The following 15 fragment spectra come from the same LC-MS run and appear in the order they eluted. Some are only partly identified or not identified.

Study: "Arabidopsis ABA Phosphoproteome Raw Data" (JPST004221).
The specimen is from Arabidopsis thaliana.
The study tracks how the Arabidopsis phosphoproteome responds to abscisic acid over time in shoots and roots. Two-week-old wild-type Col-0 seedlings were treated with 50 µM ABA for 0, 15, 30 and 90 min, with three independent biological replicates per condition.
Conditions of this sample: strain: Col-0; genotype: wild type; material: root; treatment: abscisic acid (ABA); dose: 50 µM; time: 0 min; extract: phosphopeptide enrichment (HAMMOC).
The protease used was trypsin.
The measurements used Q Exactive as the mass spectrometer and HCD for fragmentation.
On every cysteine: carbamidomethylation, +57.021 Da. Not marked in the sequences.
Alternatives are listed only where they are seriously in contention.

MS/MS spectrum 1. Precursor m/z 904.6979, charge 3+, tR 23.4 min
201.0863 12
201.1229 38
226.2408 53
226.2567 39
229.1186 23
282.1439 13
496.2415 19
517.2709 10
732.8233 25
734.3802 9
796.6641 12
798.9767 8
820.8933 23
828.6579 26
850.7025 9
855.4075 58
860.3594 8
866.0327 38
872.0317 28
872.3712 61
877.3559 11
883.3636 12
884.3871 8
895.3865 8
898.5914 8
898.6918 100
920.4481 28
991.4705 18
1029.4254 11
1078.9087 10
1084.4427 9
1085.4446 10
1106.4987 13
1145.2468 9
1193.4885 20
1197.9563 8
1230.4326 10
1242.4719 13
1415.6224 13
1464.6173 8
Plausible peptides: {"EVAEQS(ph)EEHEPM(ox)NDAGEENTSKR": "strong"}
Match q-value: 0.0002
Order not fixed by the main ion series: E1-V2, A3-E10, P11-N13, G16-E17, E18-R23
Annotated peaks: y6 at 734.3802, y8 at 920.4481, y9 at 991.4705, y9(2+) at 496.2415, y10 at 1106.4987, y13 at 1464.6173, y13(2+) at 732.8233, y21(2+) at 1242.4719, y21(3+) at 828.6579, b2 at 229.1186, y18-H3PO4(2+) at 1029.4254, y20-H2O(2+) at 1197.9563, y21-H3PO4(2+) at 1193.4885, b3-H2O at 282.1439, b10-H2O at 1230.4326, a2 at 201.1229, prec-H3PO4(3+) at 872.0317, prec-CH4SO(3+) at 883.3636, prec-H2O(3+) at 898.6918, internal AE at 201.0863, prec-H3PO4(3+)+i at 872.3712

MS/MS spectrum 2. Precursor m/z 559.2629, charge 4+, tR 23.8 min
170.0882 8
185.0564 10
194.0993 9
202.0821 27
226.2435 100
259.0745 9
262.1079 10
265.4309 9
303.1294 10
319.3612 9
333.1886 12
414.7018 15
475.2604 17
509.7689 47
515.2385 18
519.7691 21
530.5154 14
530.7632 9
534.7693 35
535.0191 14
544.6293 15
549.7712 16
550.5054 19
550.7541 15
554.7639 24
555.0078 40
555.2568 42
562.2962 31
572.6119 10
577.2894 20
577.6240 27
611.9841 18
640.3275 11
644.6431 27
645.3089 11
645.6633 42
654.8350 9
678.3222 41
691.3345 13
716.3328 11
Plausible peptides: {"SNTS(ph)DTRPRTPIHESAATGR": "weak", "SNTSDTRPRT(ph)PIHESAATGR": "very weak", "SNTSDT(ph)RPRTPIHESAATGR": "very weak"}
Localization is not certain.
Annotated peaks (first sequence): y3 at 333.1886, y5 at 475.2604, y6 at 562.2962, y7 at 691.3345, y8(2+) at 414.7018, y10(2+) at 519.7691, y17(3+) at 644.6431, y18(3+) at 678.3222, y19(3+) at 716.3328, b2 at 202.0821, b3 at 303.1294, b13(3+) at 515.2385, y4-NH3(2+) at 194.0993, b2-NH3 at 185.0564, b10-H3PO4(2+) at 549.7712, b12-H3PO4(2+) at 654.8350, prec-H3PO4(4+) at 534.7693, prec-H2O(4+) at 554.7639, prec-NH3(4+) at 555.0078, prec-H3PO4(4+)+i at 535.0191, prec-NH3(4+)+i at 555.2568

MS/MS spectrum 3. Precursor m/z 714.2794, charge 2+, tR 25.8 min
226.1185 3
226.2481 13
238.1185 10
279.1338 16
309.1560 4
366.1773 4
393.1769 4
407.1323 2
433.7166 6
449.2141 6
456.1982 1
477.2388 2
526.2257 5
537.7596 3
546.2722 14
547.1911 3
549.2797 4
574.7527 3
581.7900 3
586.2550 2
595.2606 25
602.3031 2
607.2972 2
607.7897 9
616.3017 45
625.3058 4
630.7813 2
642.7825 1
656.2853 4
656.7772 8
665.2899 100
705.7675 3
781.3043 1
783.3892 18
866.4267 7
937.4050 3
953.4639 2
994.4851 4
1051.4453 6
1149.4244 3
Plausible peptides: {"S(ph)APQT(ph)PHRNPY": "very strong"}
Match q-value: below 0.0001
Order not fixed by the main ion series: P3-T5, P6-H7, P10-Y11
Annotated peaks: y2 at 279.1338, y3 at 393.1769, y4 at 549.2797, y6 at 783.3892, y9(2+) at 595.2606, y10(2+) at 630.7813, b9 at 1149.4244, y7-H3PO4 at 866.4267, y7-H3PO4(2+) at 433.7166, y8-H3PO4 at 994.4851, y9-H3PO4(2+) at 546.2722, y9-H2O(2+) at 586.2550, y10-H3PO4(2+) at 581.7900, b3-H3PO4 at 238.1185, b4-H3PO4 at 366.1773, b5-H3PO4 at 547.1911, b7-H3PO4 at 781.3043, b8-H3PO4 at 937.4050, b9-H3PO4 at 1051.4453, b9-H3PO4(2+) at 526.2257, b10-H3PO4(2+) at 574.7527, prec-H3PO4(2+) at 665.2899, prec-NH3(2+) at 705.7675, internal PQ at 226.1185, internal PQT(ph) at 407.1323

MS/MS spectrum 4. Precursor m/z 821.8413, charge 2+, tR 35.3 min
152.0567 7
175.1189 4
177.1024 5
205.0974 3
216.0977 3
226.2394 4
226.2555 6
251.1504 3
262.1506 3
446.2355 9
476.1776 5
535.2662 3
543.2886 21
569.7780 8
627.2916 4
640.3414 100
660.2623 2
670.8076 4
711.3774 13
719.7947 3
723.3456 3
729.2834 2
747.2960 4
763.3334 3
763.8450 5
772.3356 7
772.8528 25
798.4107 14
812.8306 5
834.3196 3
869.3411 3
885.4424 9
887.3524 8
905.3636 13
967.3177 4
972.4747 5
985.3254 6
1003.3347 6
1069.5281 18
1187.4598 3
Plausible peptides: {"GFSDS(ph)PSSSAPPPSSR": "very strong"}
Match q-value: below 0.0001
Order not fixed by the main ion series: G1-F2, S3-S5, P13-S14
Annotated peaks: y1 at 175.1189, y2 at 262.1506, y4 at 446.2355, y5 at 543.2886, y6 at 640.3414, y7 at 711.3774, y8 at 798.4107, y9 at 885.4424, y10 at 972.4747, y11 at 1069.5281, y11(2+) at 535.2662, y14(2+) at 719.7947, b2 at 205.0974, b10 at 1003.3347, y12-H3PO4(2+) at 569.7780, y13-H3PO4(2+) at 627.2916, y14-H3PO4(2+) at 670.8076, b5-H3PO4 at 476.1776, b7-H3PO4 at 660.2623, b8-H3PO4 at 747.2960, b9-H3PO4 at 834.3196, b10-H3PO4 at 905.3636, b10-H2O at 985.3254, a2 at 177.1024, prec-H3PO4(2+) at 772.8528, prec-H2O(2+) at 812.8306

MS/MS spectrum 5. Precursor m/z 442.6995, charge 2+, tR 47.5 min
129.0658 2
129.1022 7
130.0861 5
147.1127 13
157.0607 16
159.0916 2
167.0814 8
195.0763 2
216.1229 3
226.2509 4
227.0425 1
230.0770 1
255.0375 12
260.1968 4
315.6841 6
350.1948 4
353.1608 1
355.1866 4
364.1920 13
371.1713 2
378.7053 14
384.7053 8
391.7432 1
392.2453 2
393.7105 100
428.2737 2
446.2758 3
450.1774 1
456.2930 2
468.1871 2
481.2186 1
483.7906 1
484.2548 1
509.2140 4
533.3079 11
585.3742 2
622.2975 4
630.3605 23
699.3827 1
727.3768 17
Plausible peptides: {"SS(ph)PSWLK": "strong"}
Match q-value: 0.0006
Order not fixed by the main ion series: S1-S2
Annotated peaks: y1 at 147.1127, y2 at 260.1968, y3 at 446.2758, y4 at 533.3079, y5 at 630.3605, y5(2+) at 315.6841, b2 at 255.0375, y1-H2O at 129.1022, y1-NH3 at 130.0861, y6-H3PO4 at 699.3827, y6-H3PO4(2+) at 350.1948, b2-H3PO4 at 157.0607, a2 at 227.0425, prec-H3PO4(2+) at 393.7105, internal PSW-H2O at 353.1608, internal PSW at 371.1713, internal PSWL at 484.2548, W immonium at 159.0916

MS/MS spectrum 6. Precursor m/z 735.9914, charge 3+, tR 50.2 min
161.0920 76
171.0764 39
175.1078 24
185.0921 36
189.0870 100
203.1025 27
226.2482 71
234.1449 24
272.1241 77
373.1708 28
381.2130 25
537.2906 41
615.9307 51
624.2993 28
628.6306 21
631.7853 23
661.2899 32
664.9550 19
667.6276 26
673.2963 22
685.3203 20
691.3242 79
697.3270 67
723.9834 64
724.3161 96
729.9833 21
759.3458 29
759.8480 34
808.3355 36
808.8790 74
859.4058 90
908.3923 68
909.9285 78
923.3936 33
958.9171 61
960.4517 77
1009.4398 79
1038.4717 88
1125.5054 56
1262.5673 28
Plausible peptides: {"STTTTVS(ph)SVHSPTTDQDFSK": "moderate", "STTTTVSS(ph)VHSPTTDQDFSK": "very weak"}
Localization is not certain.
Annotated peaks (first sequence): y2 at 234.1449, y3 at 381.2130, y5 at 624.2993, y9 at 1038.4717, y10 at 1125.5054, y11 at 1262.5673, y11(2+) at 631.7853, y14(2+) at 808.3355, y16(2+) at 908.3923, y17(2+) at 958.9171, y18(2+) at 1009.4398, y18(3+) at 673.2963, b2 at 189.0870, y14-H3PO4(2+) at 759.3458, y15-H3PO4(2+) at 808.8790, y16-H3PO4(2+) at 859.4058, y17-H3PO4(2+) at 909.9285, y18-H3PO4(2+) at 960.4517, b2-H2O at 171.0764, b3-H2O at 272.1241, b4-H2O at 373.1708, a2 at 161.0920, prec-H2O(3+) at 729.9833, internal TT-CO at 175.1078, internal SP at 185.0921, internal TT at 203.1025, y14-H3PO4(2+)+i at 759.8480

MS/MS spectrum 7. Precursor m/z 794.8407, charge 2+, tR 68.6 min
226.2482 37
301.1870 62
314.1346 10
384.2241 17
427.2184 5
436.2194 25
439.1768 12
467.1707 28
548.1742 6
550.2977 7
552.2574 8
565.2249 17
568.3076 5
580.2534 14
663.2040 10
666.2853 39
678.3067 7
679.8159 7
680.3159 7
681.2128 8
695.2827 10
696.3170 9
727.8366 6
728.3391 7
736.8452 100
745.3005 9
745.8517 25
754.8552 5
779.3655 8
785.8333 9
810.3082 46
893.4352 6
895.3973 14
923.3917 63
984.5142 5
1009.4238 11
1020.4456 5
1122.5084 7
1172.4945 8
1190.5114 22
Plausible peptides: {"(pyro)-QMSHLDDIPST(ph)PGK": "strong", "(pyro)-QMSHLDDIPS(ph)TPGK": "very weak"}
Localization is not certain.
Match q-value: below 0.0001
Protein: UDP-glucuronate 4-epimerase 3 (GAE3, O81312)
Order not fixed by the main ion series: Q1-H4, S10-T11, P12-K14
Annotated peaks (first sequence): y3 at 301.1870, y6 at 666.2853, y7 at 779.3655, y9 at 1009.4238, y10 at 1122.5084, b4 at 467.1707, b5 at 580.2534, b6 at 695.2827, b7 at 810.3082, b8 at 923.3917, b9 at 1020.4456, y4-H3PO4 at 384.2241, y6-H3PO4 at 568.3076, b11-H3PO4 at 1190.5114, a4 at 439.1768, a5 at 552.2574, a8 at 895.3973, prec-H3PO4(2+) at 745.8517, prec-H2O(2+) at 785.8333

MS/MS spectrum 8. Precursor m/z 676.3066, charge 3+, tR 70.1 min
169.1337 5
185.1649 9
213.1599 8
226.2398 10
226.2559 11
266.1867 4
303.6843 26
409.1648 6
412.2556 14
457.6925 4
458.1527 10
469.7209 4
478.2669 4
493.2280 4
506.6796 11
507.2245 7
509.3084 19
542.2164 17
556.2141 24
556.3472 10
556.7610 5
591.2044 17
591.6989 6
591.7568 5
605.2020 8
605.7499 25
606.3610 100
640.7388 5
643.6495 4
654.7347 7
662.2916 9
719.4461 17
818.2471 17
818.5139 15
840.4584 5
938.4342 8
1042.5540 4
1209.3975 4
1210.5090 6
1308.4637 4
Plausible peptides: {"GGDSHS(ph)QS(ph)PPVVIPPPPAK": "weak", "GGDS(ph)HSQS(ph)PPVVIPPPPAK": "weak"}
Localization is not certain.
Protein: TOM1-like protein 5 (TOL5, Q9FFQ0)
Annotated peaks (first sequence): y4 at 412.2556, y5 at 509.3084, y6 at 606.3610, y6(2+) at 303.6843, y7 at 719.4461, y8 at 818.5139, y11(2+) at 556.3472, b11 at 1209.3975, b11(2+) at 605.2020, b12 at 1308.4637, b12(2+) at 654.7347, b8-H3PO4 at 818.2471, b9-H3PO4(2+) at 458.1527, b10-H3PO4(2+) at 506.6796, b11-H3PO4(2+) at 556.2141, b12-H3PO4(2+) at 605.7499, b13-H3PO4(2+) at 662.2916, prec-H3PO4(3+) at 643.6495, internal VI-CO at 185.1649, internal VI at 213.1599

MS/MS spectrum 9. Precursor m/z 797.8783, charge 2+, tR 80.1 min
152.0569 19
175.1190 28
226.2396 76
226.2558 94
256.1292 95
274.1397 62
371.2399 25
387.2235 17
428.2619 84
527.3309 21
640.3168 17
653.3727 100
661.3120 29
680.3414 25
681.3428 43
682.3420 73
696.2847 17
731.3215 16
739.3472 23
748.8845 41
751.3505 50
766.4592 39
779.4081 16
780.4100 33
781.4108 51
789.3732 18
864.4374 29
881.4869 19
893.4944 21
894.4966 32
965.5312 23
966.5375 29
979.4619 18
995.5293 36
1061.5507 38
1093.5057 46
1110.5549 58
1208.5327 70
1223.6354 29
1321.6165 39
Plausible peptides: {"SSVLDNDIGS(ph)VGPVR": "very strong"}
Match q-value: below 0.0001
Order not fixed by the main ion series: S1-V3, G9-S10, P13-V14
Annotated peaks: y1 at 175.1190, y3 at 371.2399, y4 at 428.2619, y5 at 527.3309, y7 at 751.3505, y8 at 864.4374, y9 at 979.4619, y10 at 1093.5057, y11 at 1208.5327, y12 at 1321.6165, y12(2+) at 661.3120, b3 at 274.1397, b4 at 387.2235, b7 at 731.3215, y7-H3PO4 at 653.3727, y8-H3PO4 at 766.4592, y9-H3PO4 at 881.4869, y10-H3PO4 at 995.5293, y11-H3PO4 at 1110.5549, y12-H3PO4 at 1223.6354, b3-H2O at 256.1292, prec-H3PO4(2+) at 748.8845

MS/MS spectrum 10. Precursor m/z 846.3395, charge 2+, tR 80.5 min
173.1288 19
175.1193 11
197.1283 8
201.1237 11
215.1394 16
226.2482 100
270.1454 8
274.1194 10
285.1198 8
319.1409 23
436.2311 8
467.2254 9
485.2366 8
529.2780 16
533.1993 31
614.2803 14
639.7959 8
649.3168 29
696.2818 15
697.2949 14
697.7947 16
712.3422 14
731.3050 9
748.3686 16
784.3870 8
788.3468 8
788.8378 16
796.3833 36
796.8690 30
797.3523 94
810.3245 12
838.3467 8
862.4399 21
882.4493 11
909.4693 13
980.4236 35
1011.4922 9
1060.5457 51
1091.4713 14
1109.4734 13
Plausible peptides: {"SLS(ph)SQEGLNS(ph)PIHY": "weak", "SLSS(ph)QEGLNS(ph)PIHY": "weak"}
Localization is not certain.
Protein: ABC transporter G family member 15 (ABCG15, Q8RWI9)
Annotated peaks (first sequence): y2 at 319.1409, y4 at 529.2780, y5 at 696.2818, y6 at 810.3245, y8 at 980.4236, y9 at 1109.4734, b2 at 201.1237, y6-H3PO4 at 712.3422, y8-H3PO4 at 882.4493, y9-H3PO4 at 1011.4922, y9-H2O at 1091.4713, y12-H3PO4(2+) at 697.2949, b3-H3PO4 at 270.1454, b5-H3PO4 at 485.2366, b6-H3PO4 at 614.2803, b8-H3PO4 at 784.3870, a2 at 173.1288, prec-H3PO4(2+) at 797.3523, y12-H3PO4(2+)+i at 697.7947

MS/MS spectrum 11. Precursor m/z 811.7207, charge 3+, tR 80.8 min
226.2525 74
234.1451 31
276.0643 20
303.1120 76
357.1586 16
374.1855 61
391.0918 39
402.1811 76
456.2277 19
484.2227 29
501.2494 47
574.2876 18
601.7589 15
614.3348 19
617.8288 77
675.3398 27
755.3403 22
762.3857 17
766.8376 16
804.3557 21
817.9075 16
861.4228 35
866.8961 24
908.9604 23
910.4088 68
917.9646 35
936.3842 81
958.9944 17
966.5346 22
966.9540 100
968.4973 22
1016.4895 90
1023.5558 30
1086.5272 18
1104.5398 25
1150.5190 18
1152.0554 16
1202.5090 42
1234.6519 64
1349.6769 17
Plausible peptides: {"MGNVVISSLDSKPGMS(ph)QSSSTLK": "very weak", "MGNVVISSLDSKPGMSQS(ph)SSTLK": "very weak", "MGNVVISSLDSKPGMSQSS(ph)STLK": "very weak", "MGNVVISSLDSKPGMSQSSS(ph)TLK": "very weak"}
Localization is not certain.
Annotated peaks (first sequence): y11 at 1202.5090, y11(2+) at 601.7589, y14(2+) at 766.8376, y16(2+) at 866.8961, y17(2+) at 910.4088, y18(2+) at 966.9540, b3 at 303.1120, b4 at 402.1811, b5 at 501.2494, b6 at 614.3348, y11-H3PO4 at 1104.5398, y16-H3PO4(2+) at 817.9075, y17-H3PO4(2+) at 861.4228, y18-H3PO4(2+) at 917.9646, b5-NH3 at 484.2227, a4 at 374.1855

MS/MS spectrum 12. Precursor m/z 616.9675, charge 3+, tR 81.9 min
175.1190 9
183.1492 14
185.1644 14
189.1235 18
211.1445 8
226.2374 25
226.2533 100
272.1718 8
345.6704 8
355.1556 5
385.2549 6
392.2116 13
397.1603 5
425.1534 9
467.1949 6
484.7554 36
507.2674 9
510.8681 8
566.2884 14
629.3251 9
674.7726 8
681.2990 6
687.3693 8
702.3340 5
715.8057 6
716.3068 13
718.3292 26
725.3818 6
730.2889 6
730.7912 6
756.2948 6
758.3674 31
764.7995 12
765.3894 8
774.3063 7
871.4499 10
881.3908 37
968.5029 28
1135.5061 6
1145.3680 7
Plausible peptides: {"TRS(ph)PPVYPIEEDIPR": "strong", "T(ph)RSPPVYPIEEDIPR": "very weak"}
Localization is not certain.
Order not fixed by the main ion series: T1-S3, P4-V6, E11-D12
Annotated peaks (first sequence): y1 at 175.1190, y2 at 272.1718, y3 at 385.2549, y5 at 629.3251, y6 at 758.3674, y7 at 871.4499, y8 at 968.5029, y8(2+) at 484.7554, y9(2+) at 566.2884, b3 at 425.1534, b6 at 718.3292, b7 at 881.3908, b7-H3PO4(2+) at 392.2116, a3 at 397.1603, internal PI-CO at 183.1492, internal PI at 211.1445

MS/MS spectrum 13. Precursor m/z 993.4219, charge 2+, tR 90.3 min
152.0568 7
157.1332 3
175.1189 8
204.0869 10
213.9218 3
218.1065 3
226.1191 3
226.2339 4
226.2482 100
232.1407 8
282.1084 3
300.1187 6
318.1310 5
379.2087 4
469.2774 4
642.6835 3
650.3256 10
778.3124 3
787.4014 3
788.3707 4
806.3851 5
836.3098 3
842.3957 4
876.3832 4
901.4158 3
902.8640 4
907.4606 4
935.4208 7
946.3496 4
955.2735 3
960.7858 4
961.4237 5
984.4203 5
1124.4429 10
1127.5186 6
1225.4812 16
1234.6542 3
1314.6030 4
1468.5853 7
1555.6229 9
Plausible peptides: {"ESTLSGWTGYSS(ph)PSSFGR": "moderate", "ESTLSGWTGYS(ph)SPSSFGR": "very weak"}
Localization is not certain.
Annotated peaks (first sequence): y1 at 175.1189, y2 at 232.1407, y3 at 379.2087, y6 at 650.3256, y10 at 1124.4429, y11 at 1225.4812, y13 at 1468.5853, y14 at 1555.6229, y14(2+) at 778.3124, b3 at 318.1310, y8-H3PO4 at 806.3851, y11-H3PO4 at 1127.5186, y16-H2O(2+) at 876.3832, b3-H2O at 300.1187, prec-H2O(2+) at 984.4203

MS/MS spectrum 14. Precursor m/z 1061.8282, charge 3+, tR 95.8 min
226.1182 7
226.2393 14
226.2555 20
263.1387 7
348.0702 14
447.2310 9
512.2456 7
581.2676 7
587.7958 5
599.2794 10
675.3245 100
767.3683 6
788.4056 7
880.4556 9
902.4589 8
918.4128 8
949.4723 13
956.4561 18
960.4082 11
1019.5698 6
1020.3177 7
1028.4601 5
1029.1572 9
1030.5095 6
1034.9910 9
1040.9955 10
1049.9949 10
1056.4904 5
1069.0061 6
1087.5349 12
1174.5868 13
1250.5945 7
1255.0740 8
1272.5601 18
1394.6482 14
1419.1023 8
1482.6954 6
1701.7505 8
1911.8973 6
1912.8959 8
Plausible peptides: {"HSSSISPALS(ph)PQPLGSYGSYGQNIPMGSQR": "very strong"}
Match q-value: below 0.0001
Order not fixed by the main ion series: H1-I5, P7-A8, P11-Q12, P13-L14, G15-Y17, G18-S19, P25-M26, G27-R30
Annotated peaks: y4 at 447.2310, y6 at 675.3245, y7 at 788.4056, y8 at 902.4589, y9 at 1030.5095, y10 at 1087.5349, y11 at 1250.5945, y13 at 1394.6482, y16 at 1701.7505, y18 at 1911.8973, y18(2+) at 956.4561, y20(2+) at 1069.0061, b5 at 512.2456, b6 at 599.2794, b8 at 767.3683, b9 at 880.4556, b12 at 1272.5601, b14 at 1482.6954, b24(2+) at 1255.0740, b6-H2O at 581.2676, b10-H3PO4 at 949.4723, b12-H3PO4 at 1174.5868, b12-H3PO4(2+) at 587.7958, prec-H3PO4(3+) at 1029.1572, internal PQ at 226.1182, y18+i at 1912.8959

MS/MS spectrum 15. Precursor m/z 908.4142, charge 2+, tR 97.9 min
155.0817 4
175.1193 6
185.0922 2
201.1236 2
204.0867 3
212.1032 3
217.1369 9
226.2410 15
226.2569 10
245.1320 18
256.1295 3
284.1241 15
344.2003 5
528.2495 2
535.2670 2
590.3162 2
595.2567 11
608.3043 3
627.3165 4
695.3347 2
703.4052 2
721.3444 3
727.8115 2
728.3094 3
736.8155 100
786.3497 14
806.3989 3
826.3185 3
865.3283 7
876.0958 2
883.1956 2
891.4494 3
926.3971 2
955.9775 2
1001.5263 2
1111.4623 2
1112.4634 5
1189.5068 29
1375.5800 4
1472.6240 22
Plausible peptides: {"MLVPGEPNISY(ph)ICSR": "strong", "MLVPGEPNIS(ph)YICSR": "very weak"}
Localization is not certain.
Protein: Shaggy-related protein kinase theta (ASK8, Q96287)
Order not fixed by the main ion series: M1-L2, G5-E6, P7-I9, S10-Y11, I12-S14
Annotated peaks (first sequence): y1 at 175.1193, y4 at 535.2670, y6 at 865.3283, y9 at 1189.5068, y9(2+) at 595.2567, y11 at 1375.5800, y12 at 1472.6240, y12(2+) at 736.8155, y13(2+) at 786.3497, b2 at 245.1320, b3 at 344.2003, b6 at 627.3165, y12-H2O(2+) at 727.8115, y12-NH3(2+) at 728.3094, a2 at 217.1369, internal PG at 155.0817, internal IS at 201.1236, internal PN at 212.1032, internal PGE at 284.1241, internal PGEPNI at 608.3043